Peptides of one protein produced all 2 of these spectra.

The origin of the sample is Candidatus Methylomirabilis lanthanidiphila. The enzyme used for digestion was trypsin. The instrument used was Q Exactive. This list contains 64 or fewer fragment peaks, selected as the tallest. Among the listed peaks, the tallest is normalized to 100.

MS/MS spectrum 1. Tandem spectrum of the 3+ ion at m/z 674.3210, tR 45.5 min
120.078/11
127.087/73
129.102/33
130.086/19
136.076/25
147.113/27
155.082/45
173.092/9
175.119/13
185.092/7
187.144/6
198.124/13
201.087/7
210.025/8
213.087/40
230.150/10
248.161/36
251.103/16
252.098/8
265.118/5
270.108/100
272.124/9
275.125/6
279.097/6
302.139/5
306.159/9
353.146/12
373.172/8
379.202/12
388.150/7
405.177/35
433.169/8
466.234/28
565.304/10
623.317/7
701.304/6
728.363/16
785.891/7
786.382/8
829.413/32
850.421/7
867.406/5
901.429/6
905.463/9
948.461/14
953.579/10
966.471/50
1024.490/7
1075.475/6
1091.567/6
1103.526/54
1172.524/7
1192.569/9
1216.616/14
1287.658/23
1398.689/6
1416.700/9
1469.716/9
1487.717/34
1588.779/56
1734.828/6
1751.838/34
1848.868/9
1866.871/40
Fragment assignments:
ion	m/z
y1 +K	147.113
y2 +T	248.161
y3 +M	379.202
y4 +S	466.234
y5 +V	565.304
y6 +Y	728.363
y7 +T	829.413
y8 +H	966.471
y9 +H	1103.526
y10 +L	1216.616
y11 +A	1287.658
y12 +E	1416.700
y14 +TA	1588.779
y15 +Y	1751.838
y16 +D	1866.871
b2 +GP	155.082
b3 +D	270.108
b4 +Y	433.169
y1-H2O	129.102
y1-NH3	130.086
y2-H2O	230.150
y8-H2O	948.461
y12-H2O	1398.689
y13-H2O	1469.716
y14-H2O++	785.891
y14-NH3++	786.382
y15-NH3	1734.828
y16-H2O	1848.868
b3-H2O	252.098
a2	127.087
a4	405.177
int TA	173.092
int PD-CO	185.092
int AE	201.087
int PD	213.087
int DY-CO	251.103
int YT	265.118
int AEA	272.124
int HH	275.125
int DY	279.097
int TAEA	373.172
imm. Y	136.076
Best hit: GPDYTAEALHHTYVSMTK, probability 99%

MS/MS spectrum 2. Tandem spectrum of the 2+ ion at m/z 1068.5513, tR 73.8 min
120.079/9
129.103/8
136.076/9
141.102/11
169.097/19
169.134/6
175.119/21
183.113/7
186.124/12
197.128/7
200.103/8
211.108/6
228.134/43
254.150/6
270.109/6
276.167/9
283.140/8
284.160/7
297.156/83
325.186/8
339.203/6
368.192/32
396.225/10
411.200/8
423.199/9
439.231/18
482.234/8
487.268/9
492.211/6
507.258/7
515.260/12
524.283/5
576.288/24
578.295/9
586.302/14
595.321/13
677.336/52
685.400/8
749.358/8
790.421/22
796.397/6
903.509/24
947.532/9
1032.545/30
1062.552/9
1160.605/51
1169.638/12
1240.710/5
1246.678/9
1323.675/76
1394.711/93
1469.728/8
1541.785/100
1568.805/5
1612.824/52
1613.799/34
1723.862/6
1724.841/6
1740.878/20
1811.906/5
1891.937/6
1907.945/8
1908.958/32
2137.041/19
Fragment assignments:
ion	m/z
y1 +R	175.119
y2 +T	276.167
y3 +Y	439.231
y4 +H	576.288
y5 +T	677.336
y6 +I	790.421
y7 +L	903.509
y8 +E	1032.545
y9 +Q	1160.605
y10 +Y	1323.675
y11 +A	1394.711
y12 +F	1541.785
y13 +A	1612.824
y14 +Q	1740.878
y15 +A	1811.906
y16 +P	1908.958
b2 +IN	228.134
b3 +P	325.186
b4 +A	396.225
b5 +Q	524.283
b6 +A	595.321
y14-NH3	1723.862
y16-NH3	1891.937
b2-NH3	211.108
b5-NH3	507.258
b6-NH3	578.295
b8-NH3	796.397
int PA-CO	141.102
int PA	169.097
int AQ	200.103
int NPA	283.140
int PAQ	297.156
int PAQA	368.192
int NPAQ	411.200
int AYQE	492.211
int ITHY	515.260
int PAQAFA	586.302
imm. F	120.079
imm. Y	136.076
Best hit: INPAQAFAYQELITHYTR, probability 99%

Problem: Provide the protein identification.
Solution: Nitric-oxide reductase (MELA_02433, A0A564ZL32).

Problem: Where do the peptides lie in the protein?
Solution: GPDYTAEALHHTYVSMTK (100-117), INPAQAFAYQELITHYTR (159-176).

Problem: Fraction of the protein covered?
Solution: Covered: 36 of 809 residues = 4%.